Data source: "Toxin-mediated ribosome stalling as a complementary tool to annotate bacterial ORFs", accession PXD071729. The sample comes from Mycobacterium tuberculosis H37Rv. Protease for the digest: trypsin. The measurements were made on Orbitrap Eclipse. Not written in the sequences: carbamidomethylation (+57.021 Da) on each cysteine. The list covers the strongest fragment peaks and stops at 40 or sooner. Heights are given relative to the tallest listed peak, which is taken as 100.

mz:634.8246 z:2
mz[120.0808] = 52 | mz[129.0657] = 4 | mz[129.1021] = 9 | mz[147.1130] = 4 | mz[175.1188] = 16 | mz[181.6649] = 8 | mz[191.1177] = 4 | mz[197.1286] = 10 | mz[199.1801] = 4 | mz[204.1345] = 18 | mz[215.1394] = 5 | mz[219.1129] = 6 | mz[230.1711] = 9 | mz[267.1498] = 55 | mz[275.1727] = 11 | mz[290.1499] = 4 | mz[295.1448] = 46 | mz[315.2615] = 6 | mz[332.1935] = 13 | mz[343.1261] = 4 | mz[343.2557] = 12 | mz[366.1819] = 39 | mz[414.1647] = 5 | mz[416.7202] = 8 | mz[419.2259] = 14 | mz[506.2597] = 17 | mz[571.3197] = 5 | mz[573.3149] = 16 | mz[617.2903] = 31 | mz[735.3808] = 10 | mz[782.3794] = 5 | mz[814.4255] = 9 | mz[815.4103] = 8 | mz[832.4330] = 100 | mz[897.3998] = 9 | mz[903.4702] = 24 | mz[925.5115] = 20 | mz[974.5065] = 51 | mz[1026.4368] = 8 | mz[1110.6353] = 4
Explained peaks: 120.0808 (Imm-F); 175.1188 (y1); 191.1177 (int. FA-CO); 197.1286 (int. TL-H2O); 215.1394 (int. TL); 219.1129 (int. FA); 267.1498 (a2); 290.1499 (int. FAA); 295.1448 (b2); 366.1819 (b3); 416.7202 (y7²⁺); 573.3149 (y4-H2O); 735.3808 (y6); 814.4255 (y7-H2O); 815.4103 (y7-NH3); 832.4330 (y7); 903.4702 (y8); 974.5065 (y9)
First choice: FFAAPGSW(+15.99)TLR
Match probability: 0.70
Lower-ranked matches: none
Neutral mass: 1267.635 Da